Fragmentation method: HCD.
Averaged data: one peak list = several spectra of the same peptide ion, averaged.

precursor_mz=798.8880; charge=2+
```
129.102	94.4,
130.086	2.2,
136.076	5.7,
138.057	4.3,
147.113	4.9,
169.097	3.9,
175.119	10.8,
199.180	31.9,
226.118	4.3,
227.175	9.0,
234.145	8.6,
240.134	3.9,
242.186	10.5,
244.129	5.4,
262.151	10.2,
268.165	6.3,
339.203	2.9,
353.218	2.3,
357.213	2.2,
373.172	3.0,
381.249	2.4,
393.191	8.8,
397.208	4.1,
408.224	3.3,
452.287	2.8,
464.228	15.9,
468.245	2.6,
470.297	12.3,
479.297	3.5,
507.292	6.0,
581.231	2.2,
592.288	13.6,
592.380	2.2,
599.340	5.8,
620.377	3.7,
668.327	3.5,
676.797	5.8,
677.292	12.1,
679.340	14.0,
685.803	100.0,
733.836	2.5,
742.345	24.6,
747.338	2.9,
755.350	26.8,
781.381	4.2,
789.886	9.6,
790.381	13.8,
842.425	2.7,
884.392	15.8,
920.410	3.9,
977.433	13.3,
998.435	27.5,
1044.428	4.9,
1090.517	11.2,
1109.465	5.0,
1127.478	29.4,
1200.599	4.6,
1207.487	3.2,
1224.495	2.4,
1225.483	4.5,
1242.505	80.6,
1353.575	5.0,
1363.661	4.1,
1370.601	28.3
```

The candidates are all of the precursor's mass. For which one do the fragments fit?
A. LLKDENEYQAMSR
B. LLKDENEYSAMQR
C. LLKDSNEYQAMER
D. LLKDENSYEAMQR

It's A: LLKDENEYQAMSR. b and y ions matched: 17 for A, 14 for B, 8 for C and 11 for D.

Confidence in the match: firm, 99%
Ions assigned:
* 136.08 = immonium Y
* 175.12 = y1
* 199.18 = a2
* 227.18 = b2
* 242.19 = internal LK
* 244.13 = internal KD
* 262.15 = y2
* 357.21 = internal LKD
* 373.17 = internal KDE
* 393.19 = y3
* 452.29 = b4-H2O
* 464.23 = y4
* 470.30 = b4
* 592.29 = y5
* 599.34 = b5
* 676.80 = y11-H2O²⁺
* 677.29 = y11-NH3²⁺
* 685.80 = y11²⁺
* 733.84 = y12-NH3²⁺
* 742.35 = y12²⁺
* 755.35 = y6
* 789.89 = prec-H2O²⁺
* 790.38 = prec-NH3²⁺
* 842.43 = b7
* 884.39 = y7
* 998.44 = y8
* 1109.47 = y9-H2O
* 1127.48 = y9
* 1224.50 = y10-H2O
* 1225.48 = y10-NH3
* 1242.51 = y10
* 1353.58 = y11-NH3
* 1370.60 = y11